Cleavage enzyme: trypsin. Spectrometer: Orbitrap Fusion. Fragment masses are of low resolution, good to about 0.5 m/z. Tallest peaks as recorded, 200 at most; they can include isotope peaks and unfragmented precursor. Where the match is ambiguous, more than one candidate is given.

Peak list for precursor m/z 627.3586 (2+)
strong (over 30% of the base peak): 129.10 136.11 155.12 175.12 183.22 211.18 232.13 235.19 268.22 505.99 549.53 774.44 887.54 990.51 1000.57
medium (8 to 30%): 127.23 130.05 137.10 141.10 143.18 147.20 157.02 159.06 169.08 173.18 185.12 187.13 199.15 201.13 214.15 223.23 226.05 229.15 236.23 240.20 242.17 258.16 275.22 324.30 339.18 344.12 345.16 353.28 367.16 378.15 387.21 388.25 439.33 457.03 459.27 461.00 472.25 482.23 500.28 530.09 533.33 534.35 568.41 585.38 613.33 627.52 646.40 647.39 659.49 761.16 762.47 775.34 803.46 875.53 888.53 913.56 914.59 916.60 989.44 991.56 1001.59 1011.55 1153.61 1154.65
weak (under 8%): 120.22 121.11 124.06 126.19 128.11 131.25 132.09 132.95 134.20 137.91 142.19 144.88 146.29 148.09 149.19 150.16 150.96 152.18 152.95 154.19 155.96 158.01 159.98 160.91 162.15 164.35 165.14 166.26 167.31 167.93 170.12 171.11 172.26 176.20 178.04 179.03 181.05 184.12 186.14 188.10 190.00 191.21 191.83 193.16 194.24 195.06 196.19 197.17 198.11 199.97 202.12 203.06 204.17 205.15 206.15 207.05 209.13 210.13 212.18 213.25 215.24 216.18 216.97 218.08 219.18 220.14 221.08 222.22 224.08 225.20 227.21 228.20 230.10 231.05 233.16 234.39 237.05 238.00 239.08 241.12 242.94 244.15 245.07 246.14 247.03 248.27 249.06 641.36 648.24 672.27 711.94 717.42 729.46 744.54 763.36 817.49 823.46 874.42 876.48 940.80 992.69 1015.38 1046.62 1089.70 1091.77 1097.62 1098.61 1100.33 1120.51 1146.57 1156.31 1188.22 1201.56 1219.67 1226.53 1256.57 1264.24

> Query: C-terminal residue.
K, that is, lysine.

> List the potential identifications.
VGPLIDEAALQK
Reliability: almost certain, 99%
Competing matches: n/a

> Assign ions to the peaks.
{"147.20": "y_1 +K", "275.22": "y_2 +Q", "388.25": "y_3 +L", "459.27": "y_4 +A", "659.49": "y_6 +EA", "774.44": "y_7 +D", "887.54": "y_8 +I", "1000.57": "y_9 +L", "1097.62": "y_10 +P", "549.53": "y_10++", "1154.65": "y_11 +G", "157.02": "b_2 +VG", "367.16": "b_4 +PL", "258.16": "y_2-NH3", "641.36": "y_6-H2O", "129.10": "a_2", "339.18": "a_4", "775.34": "y_7 M+1", "888.53": "y_8 M+1", "1001.59": "y_9 M+1"}

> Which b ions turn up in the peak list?
b2 and b4.

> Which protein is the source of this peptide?
[NADP+] succinate-semialdehyde dehydrogenase (MSMEG_2488, A0QV89), residues 332 to 343 (shared; other genes: 1).